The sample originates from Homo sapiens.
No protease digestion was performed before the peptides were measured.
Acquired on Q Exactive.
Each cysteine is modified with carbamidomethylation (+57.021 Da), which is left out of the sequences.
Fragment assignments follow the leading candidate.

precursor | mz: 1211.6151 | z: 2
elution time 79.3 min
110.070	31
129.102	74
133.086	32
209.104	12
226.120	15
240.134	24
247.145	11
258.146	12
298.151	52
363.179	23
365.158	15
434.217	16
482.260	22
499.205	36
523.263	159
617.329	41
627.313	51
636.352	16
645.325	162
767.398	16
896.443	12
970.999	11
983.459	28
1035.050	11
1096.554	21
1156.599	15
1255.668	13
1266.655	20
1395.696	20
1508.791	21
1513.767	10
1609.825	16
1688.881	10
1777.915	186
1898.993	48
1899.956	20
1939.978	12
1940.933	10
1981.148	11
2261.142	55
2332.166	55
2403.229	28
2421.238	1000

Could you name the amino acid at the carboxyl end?
Alanine (A)

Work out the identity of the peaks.
298.151 is y3+ | 523.263 is y5+ | 636.352 is y6+ | 767.398 is y7+ | 896.443 is y8+ | 983.459 is y9+ | 1096.554 is y10+ | 1266.655 is y12+ | 1395.696 is y13+ | 1508.791 is y14+ | 1609.825 is y15+ | 1777.915 is y17+ | 970.999 is y18++ | 1035.050 is y19++ | 482.260 is b4+ | 645.325 is b5+ | 1156.599 is b10+ | 1899.956 is b17+ | 627.313 is b5-H2O+ | 617.329 is a5+ | 363.179 is internal-PQH | 434.217 is internal-PQHA | 110.070 is Imm-H

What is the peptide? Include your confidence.
#1 [-17.0265]-QLEKYPATLEGLLSEMLPQHAA	very high, 99%

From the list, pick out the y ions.
y3, y5, y6, y7, y8, y9, y10, y12, y13, y14, y15, y17, y18 and y19.

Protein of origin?
Promotilin (MLN, P12872), residues 93 to 114.